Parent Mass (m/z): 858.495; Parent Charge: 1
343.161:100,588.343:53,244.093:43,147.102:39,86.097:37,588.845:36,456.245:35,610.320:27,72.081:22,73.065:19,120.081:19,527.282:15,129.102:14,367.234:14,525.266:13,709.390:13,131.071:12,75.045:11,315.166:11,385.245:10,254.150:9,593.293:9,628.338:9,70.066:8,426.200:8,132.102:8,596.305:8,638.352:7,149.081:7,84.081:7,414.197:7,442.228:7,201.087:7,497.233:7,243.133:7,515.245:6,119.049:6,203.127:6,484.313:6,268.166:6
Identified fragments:
132.102: y1 +L
244.093: b2 +NE
343.161: b3 +V
456.245: b4 +I
527.282: b5 +A
385.245: y4-18
610.320: b6-18
709.390: b7-18
315.166: a3
72.081: immonium V
86.097: immonium L/I
Match: NEVIATVL
Confidence: 99%
Modifications: none
Molecular formula: C38H67N9O13
Monoisotopic mass: 857.4858 Da
Explained intensity: 47%
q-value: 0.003
Protein: Kelch-like protein 6 (KLHL6, Q8WZ60)
Residues: 570-577
Species: Homo sapiens
Observed mass: 857.488 Da
Order not shown by the fragments: N1-E2, T6-V7

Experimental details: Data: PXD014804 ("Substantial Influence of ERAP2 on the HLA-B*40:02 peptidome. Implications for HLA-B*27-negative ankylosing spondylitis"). Sampled organism(s): Homo sapiens. Conditions of this sample: strain: HMy2.C1R transfected with HLA-B*40:02; material: B lymphoblastoid cells; extract: HLA class I-bound peptides (W6/32 immunoaffinity, acid elution). Protease treatment was omitted before the peptides were measured. Peptides were fragmented with HCD and the spectra were recorded on Q Exactive.